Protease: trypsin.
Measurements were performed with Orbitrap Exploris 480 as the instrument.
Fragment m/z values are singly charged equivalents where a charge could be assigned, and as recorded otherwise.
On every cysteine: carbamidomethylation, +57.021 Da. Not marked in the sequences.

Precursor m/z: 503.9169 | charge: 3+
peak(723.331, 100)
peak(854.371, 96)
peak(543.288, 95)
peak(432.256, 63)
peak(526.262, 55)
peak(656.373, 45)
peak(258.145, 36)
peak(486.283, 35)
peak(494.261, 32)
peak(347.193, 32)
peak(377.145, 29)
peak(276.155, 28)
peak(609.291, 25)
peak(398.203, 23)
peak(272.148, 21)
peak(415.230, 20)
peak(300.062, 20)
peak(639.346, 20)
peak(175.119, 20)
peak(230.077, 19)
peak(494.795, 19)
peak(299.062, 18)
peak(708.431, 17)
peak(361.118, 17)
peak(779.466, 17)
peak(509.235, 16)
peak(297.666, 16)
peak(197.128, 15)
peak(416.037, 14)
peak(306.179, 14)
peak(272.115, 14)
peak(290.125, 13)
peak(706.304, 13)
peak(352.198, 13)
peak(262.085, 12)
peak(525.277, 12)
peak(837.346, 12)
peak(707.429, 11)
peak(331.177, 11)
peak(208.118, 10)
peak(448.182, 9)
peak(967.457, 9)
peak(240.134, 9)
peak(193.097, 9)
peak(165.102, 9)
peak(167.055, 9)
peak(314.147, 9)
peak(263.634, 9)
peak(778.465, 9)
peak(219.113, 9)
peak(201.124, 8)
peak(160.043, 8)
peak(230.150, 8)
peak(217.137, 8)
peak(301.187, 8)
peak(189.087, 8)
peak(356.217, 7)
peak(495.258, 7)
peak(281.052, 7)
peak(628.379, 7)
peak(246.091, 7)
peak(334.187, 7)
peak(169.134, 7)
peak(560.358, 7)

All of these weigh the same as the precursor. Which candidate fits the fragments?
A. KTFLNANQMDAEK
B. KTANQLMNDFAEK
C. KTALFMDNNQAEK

Candidate B: KTANQLMNDFAEK. Matched b and y fragment ions: 3 for A, 14 for B and 4 for C.

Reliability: almost certain, 99%
Identified fragments: y6 723.33, y7 854.37, b5 543.29, b5-NH3 526.26, b6 656.37, y2-H2O 258.15, y4 494.26, y3 347.19, int NDF 377.15, y2 276.16, y5 609.29, b4-NH3 398.20, b5 2+ 272.15, b4 415.23, b6-NH3 639.35, int ND 230.08, int MND 361.12, y6-NH3 706.30, b5-H2O 525.28, y7-NH3 837.35, b4 2+ 208.12, int NDFA 448.18, y8 967.46, int ANQ 314.15, b5-NH3 2+ 263.63, int FA 219.11, b2 230.15, b3 301.19, a6 628.38, int MN 246.09